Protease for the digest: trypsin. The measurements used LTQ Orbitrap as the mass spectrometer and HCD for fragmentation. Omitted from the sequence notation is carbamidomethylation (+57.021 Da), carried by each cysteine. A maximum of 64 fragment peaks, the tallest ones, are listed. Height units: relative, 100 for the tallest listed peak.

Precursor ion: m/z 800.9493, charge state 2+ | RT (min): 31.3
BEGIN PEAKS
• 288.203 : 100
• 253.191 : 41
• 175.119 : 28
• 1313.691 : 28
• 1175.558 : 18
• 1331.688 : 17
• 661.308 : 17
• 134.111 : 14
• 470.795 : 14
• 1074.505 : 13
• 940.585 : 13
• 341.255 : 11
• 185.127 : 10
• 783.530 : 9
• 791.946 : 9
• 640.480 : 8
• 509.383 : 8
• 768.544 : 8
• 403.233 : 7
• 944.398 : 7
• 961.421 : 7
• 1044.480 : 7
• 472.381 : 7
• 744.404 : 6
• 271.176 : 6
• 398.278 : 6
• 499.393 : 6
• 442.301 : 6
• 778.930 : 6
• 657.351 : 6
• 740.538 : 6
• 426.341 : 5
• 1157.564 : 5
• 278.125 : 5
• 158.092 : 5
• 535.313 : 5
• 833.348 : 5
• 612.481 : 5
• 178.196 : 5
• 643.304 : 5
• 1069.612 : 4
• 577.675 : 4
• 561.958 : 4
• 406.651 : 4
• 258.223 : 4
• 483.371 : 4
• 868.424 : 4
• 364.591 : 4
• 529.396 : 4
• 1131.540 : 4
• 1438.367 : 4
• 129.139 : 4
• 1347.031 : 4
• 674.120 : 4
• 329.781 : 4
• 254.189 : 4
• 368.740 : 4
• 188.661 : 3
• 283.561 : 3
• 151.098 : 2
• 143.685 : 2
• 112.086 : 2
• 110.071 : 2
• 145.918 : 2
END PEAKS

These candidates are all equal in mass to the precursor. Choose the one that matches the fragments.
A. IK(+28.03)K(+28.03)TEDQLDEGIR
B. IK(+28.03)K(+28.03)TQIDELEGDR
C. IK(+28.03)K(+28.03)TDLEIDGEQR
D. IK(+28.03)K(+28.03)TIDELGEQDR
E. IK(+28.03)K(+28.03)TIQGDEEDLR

The peptide is IK(+28.03)K(+28.03)TIQGDEEDLR (E). For the b and y ions, the match counts are 9 for A, 8 for B, 6 for C, 8 for D and 19 for E.

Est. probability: 90%
Assigned peaks: 288.203 -> y2; 253.191 -> b2-NH3; 175.119 -> y1; 1313.691 -> b11; 1175.558 -> y10; 1331.688 -> y11; 661.308 -> y5; 470.795 -> b8++; 1074.505 -> y9; 940.585 -> b8; 791.946 -> p-H2O++; 640.480 -> b5; 509.383 -> b4-H2O; 768.544 -> b6; 403.233 -> y3; 944.398 -> y8-NH3; 961.421 -> y8; 744.404 -> y12++; 271.176 -> y2-NH3; 657.351 -> b11++; 740.538 -> a6; 426.341 -> b3; 1157.564 -> y10-H2O; 158.092 -> y1-NH3; 535.313 -> b9++; 833.348 -> y7; 612.481 -> a5; 643.304 -> y5-H2O; 1069.612 -> b9; 112.086 -> Imm-R-NH3